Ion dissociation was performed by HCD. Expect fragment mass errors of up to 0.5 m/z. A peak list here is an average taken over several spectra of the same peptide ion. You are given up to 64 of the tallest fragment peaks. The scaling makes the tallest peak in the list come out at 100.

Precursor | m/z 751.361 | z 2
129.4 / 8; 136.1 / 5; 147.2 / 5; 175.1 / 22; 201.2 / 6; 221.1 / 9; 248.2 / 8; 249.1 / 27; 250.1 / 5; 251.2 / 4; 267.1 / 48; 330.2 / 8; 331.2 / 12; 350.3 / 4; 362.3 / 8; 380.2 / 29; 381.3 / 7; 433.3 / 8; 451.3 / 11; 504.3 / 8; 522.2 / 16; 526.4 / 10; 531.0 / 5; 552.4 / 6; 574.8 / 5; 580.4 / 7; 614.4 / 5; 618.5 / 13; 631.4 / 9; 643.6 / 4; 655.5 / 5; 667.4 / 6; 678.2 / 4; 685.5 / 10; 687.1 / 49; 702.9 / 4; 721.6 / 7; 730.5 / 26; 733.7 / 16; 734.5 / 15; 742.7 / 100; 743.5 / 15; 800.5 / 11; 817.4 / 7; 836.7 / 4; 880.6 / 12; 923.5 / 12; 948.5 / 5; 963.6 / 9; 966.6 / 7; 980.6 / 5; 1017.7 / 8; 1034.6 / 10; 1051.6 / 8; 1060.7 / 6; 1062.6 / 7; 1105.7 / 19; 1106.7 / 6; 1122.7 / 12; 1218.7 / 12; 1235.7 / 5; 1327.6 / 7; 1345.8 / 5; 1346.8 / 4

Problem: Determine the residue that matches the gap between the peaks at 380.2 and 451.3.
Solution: Here the gap is 71.1, a match for alanine (A) with its residue mass of 71.0.

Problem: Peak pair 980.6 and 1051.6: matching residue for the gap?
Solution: The difference is 71.0, which corresponds to alanine (A), residue mass 71.0.

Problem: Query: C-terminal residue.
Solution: R, that is, arginine.

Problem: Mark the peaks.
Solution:
175.1,y1 +R
331.2,y2 +R
631.4,y5 +GNE
817.4,y7 +GE
980.6,y8 +Y
1051.6,y9 +A
526.4,y9^2+
1122.7,y10 +A
1235.7,y11 +I
618.5,y11^2+
687.1,y12^2+ +H
267.1,b2 +EH
380.2,b3 +I
451.3,b4 +A
522.2,b5 +A
1327.6,b12
614.4,y5-NH3
800.5,y7-NH3
249.1,b2-H2O
362.3,b3-H2O
433.3,b4-H2O
504.3,b5-H2O
667.4,b6-H2O
742.7,precursor-H2O^2+
136.1,imm. Y
381.3,b3 M+1

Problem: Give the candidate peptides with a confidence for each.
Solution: EHIAAYGEGNERR (99%)

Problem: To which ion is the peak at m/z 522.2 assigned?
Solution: The peak at m/z 522.2 is assigned to b5, which represents the first 5 residues (EHIAA), charge 1+.

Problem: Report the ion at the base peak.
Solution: m/z 742.7 corresponds to precursor-H2O^2+, i.e. the whole peptide after loss of water.